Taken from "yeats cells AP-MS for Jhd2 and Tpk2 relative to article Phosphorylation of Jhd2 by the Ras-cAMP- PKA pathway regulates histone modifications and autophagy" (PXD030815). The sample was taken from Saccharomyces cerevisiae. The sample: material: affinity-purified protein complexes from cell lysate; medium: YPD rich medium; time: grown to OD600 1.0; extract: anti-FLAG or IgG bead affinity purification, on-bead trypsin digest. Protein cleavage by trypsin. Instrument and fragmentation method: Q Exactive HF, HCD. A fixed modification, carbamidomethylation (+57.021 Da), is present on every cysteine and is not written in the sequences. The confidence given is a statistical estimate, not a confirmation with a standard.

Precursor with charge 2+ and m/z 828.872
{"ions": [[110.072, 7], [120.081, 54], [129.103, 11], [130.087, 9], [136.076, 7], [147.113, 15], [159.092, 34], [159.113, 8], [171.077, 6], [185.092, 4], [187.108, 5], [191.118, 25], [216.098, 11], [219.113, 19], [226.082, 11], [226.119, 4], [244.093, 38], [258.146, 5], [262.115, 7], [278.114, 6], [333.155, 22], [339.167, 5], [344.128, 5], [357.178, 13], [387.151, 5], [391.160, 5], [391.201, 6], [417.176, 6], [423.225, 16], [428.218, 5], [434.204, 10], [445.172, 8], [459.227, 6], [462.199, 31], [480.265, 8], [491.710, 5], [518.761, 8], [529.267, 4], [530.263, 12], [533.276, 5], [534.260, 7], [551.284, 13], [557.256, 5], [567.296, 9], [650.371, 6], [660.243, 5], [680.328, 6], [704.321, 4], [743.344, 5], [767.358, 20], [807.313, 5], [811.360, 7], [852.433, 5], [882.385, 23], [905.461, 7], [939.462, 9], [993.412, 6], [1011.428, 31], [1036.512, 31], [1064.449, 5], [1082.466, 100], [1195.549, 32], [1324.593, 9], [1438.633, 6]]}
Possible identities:
  AFNEIAEDSEQFEK	high, 99%
Modified residues: none
Intensity explained: 69%
Bonds covered: 11 of 13
Source protein: ATP-dependent molecular chaperone HSP82 (HSP82, P02829)
Residues the ladder does not order: A1-F2, F12-E13
Marked peaks: 147.113 [y1] | 423.225 [y3] | 551.284 [y4] | 680.328 [y5] | 767.358 [y6] | 882.385 [y7] | 1011.428 [y8] | 1082.466 [y9] | 1195.549 [y10] | 1324.593 [y11] | 1438.633 [y12] | 219.113 [b2] | 333.155 [b3] | 462.199 [b4] | 129.103 [y1-H2O] | 130.087 [y1-NH3] | 258.146 [y2-H2O] | 533.276 [y4-H2O] | 534.260 [y4-NH3] | 993.412 [y8-H2O] | 1064.449 [y9-H2O] | 445.172 [b4-NH3] | 191.118 [a2] | 434.204 [a4] | 216.098 [int. NE-CO] | 226.082 [int. NE-H2O] | 244.093 [int. NE] | 339.167 [int. NEI-H2O] | 357.178 [int. NEI] | 391.160 [int. FNE] | 120.081 [Imm-F]